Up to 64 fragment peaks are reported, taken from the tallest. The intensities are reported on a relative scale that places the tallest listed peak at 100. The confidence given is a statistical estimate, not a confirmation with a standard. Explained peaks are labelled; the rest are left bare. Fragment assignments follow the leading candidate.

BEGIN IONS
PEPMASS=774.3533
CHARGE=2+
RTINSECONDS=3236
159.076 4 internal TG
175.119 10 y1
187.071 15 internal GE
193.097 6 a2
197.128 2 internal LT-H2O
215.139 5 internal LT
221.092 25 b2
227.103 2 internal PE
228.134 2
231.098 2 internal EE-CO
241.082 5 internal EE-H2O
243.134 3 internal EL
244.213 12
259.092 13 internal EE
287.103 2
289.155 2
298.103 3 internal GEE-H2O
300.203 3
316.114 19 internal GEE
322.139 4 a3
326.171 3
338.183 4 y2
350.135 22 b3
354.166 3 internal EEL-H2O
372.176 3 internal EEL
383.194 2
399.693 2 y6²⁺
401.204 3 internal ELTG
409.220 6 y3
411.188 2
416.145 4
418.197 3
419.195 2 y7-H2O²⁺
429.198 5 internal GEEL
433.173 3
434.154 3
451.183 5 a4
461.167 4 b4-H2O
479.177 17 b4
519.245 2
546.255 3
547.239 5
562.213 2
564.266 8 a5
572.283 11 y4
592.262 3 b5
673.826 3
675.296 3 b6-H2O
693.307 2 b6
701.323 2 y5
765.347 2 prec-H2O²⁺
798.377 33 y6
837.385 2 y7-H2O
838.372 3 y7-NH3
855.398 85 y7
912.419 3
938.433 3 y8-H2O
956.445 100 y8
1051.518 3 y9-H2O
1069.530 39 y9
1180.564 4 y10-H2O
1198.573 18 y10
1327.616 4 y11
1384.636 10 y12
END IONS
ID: YGEELTGPEYAYR (99%)
Elemental formula: C70H98N16O24
Error: -1.3 ppm
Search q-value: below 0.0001
Species: Entamoeba histolytica
Measured neutral mass: 1546.692 Da
Residues the ladder does not order: none

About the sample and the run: In terms of species, the sample is from Entamoeba histolytica HM-1:IMSS. The sample: strain: HM-1:IMSS; material: trophozoites; genotype: empty vector (pEhEx-HA mock); treatment: DSP crosslinking; medium: BIS medium; extract: anti-HA co-immunoprecipitation eluate. The digestion used trypsin. The mass spectrometer was Orbitrap Fusion Lumos.